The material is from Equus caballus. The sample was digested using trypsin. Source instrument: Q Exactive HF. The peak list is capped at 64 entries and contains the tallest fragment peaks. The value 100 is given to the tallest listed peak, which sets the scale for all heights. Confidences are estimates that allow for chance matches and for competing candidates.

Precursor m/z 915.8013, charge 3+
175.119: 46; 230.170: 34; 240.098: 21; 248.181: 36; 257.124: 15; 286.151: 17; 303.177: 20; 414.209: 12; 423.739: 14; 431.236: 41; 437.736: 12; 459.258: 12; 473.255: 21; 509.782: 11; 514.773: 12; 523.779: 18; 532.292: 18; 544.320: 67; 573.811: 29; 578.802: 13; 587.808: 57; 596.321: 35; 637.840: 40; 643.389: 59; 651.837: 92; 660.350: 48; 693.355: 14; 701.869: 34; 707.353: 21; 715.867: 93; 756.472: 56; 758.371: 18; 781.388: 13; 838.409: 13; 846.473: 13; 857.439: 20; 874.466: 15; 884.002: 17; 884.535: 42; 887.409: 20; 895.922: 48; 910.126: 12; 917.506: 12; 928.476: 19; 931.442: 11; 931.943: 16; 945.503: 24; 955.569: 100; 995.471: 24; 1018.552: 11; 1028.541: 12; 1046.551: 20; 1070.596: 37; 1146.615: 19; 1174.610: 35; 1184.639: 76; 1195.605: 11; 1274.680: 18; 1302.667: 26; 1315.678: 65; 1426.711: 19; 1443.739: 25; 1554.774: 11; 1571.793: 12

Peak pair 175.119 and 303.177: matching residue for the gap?
The interval measures 128.058 and matches glutamine (Q), residue mass 128.059.

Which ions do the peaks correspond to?
175.119 [y1 +R] | 303.177 [y2 +Q] | 431.236 [y3 +Q] | 544.320 [y4 +L] | 643.389 [y5 +V] | 756.472 [y6 +L] | 884.535 [y7 +Q] | 955.569 [y8 +A] | 1070.596 [y9 +D] | 1184.639 [y10 +N] | 1315.678 [y11 +M] | 1443.739 [y12 +Q] | 1571.793 [y13 +Q] | 874.466 [b5] | 437.736 [b5^2] | 945.503 [b6 +A] | 473.255 [b6^2] | 1046.551 [b7 +T] | 523.779 [b7^2] | 1174.610 [b8 +Q] | 587.808 [b8^2] | 1302.667 [b9 +Q] | 651.837 [b9^2] | 715.867 [b10^2 +Q] | 781.388 [b11^2 +M] | 838.409 [b12^2 +N] | 895.922 [b13^2 +D] | 931.442 [b14^2 +A] | 995.471 [b15^2 +Q] | 286.151 [y2-17] | 414.209 [y3-17] | 1426.711 [y12-17] | 1554.774 [y13-17] | 758.371 [b4-17] | 857.439 [b5-17] | 928.476 [b6-17] | 1028.541 [b7-18] | 514.773 [b7-18^2] | 578.802 [b8-18^2] | 707.353 [b10-17^2] | 887.409 [b13-17^2] | 846.473 [a5] | 917.506 [a6] | 1018.552 [a7] | 1146.615 [a8] | 1274.680 [a9] | 910.126 [prec-17^3] | 257.124 [int. QQ] | 230.170 [cleaved tag] | 931.943 [b14^2 iso1]

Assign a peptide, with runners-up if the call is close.
  (tmt)-EREMVATQQQMNDAQLVLQQR	99%

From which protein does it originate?
NADH dehydrogenase [ubiquinone] 1 beta subcomplex subunit 7 (NDUFB7, F6QMH7), residues 36 to 56.

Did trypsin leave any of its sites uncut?
1 missed: after R2.

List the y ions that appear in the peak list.
y1, y2, y3, y4, y5, y6, y7, y8, y9, y10, y11, y12 and y13.